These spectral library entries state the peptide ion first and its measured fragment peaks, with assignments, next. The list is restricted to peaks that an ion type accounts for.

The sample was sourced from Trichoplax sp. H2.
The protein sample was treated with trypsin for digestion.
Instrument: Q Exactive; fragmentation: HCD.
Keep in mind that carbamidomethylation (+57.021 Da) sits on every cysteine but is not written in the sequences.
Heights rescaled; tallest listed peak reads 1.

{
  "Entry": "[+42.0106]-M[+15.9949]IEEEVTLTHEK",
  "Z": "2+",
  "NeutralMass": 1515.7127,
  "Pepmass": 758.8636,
  "masses": [110.071, 129.102, 130.086, 147.113, 190.053, 303.138, 413.214, 514.258, 728.385, 956.502, 1214.568, 1327.663],
  "heights": [0.07, 0.38, 0.35, 0.63, 1.00, 0.14, 0.09, 0.09, 0.12, 0.11, 0.13, 0.11],
  "annotation": ["immonium H", "y(1)-H2O", "y(1)-NH3", "y(1)", "b(1)", "b(2)", "y(3)", "y(4)", "y(6)", "y(8)", "y(10)", "y(11)"]
}
Probability: 0.99

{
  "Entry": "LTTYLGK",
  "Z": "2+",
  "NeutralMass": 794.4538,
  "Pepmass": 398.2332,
  "masses": [74.061, 84.081, 86.097, 129.102, 130.086, 136.075, 147.113, 187.144, 204.134, 215.139, 317.218, 480.280],
  "heights": [0.10, 0.07, 1.00, 0.09, 0.03, 0.06, 0.05, 0.05, 0.04, 0.04, 0.04, 0.01],
  "annotation": ["immonium T", "immonium K-NH3", "immonium L/I", "y(1)-H2O", "y(1)-NH3", "immonium Y", "y(1)", "a(2)", "y(2)", "b(2)", "y(3)", "y(4)"]
}
Probability: 0.98

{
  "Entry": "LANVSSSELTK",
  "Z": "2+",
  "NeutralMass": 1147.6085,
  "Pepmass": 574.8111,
  "masses": [84.045, 84.081, 86.097, 87.056, 102.055, 129.102, 130.086, 147.112, 157.133, 169.097, 185.128, 186.087, 186.123, 187.108, 214.119, 248.160, 299.171, 301.147, 664.344, 751.382, 850.448, 964.485],
  "heights": [0.03, 0.19, 1.00, 0.27, 0.04, 0.27, 0.03, 0.06, 0.51, 0.04, 0.37, 0.10, 0.36, 0.04, 0.06, 0.11, 0.41, 0.04, 0.18, 0.69, 0.11, 0.15],
  "annotation": ["immonium E-H2O", "immonium K-NH3", "immonium L/I", "immonium N", "immonium E", "y(1)-H2O", "y(1)-NH3", "y(1)", "a(2)", "internal-VS-H2O", "b(2)", "internal-AN", "internal-NV-CO", "internal-VS", "internal-NV", "y(2)", "b(3)", "internal-NVS", "y(6)", "y(7)", "y(8)", "y(9)"]
}
Probability: 0.99